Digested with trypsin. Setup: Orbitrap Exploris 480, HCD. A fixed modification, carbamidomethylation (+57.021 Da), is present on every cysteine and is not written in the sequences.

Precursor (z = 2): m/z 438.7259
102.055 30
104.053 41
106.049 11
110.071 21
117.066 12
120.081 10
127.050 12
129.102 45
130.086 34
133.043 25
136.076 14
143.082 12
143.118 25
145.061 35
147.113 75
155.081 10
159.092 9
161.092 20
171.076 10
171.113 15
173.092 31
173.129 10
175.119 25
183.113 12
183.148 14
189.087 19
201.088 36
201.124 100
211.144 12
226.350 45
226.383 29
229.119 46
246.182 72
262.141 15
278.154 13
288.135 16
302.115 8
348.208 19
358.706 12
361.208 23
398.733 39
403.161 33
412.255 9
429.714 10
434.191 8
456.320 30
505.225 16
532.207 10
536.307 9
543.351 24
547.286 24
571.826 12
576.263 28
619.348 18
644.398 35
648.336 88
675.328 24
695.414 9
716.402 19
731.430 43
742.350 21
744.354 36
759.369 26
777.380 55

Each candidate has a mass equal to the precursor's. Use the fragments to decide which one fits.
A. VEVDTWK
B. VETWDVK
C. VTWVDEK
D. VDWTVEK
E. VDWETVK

Chosen: B (VETWDVK). Tally of matched b and y ions: 4 for A, 7 for B, 3 for C, 2 for D and 3 for E.

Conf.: 99%
Peak assignments: 102.055 is imm(E); 129.102 is y1-H2O; 130.086 is y1-NH3; 147.113 is y1; 159.092 is imm(W); 201.124 is a2; 229.119 is b2; 246.182 is y2; 361.208 is y3; 403.161 is internal TWD; 532.207 is internal ETWD; 547.286 is y4; 648.336 is y5; 759.369 is y6-H2O; 777.380 is y6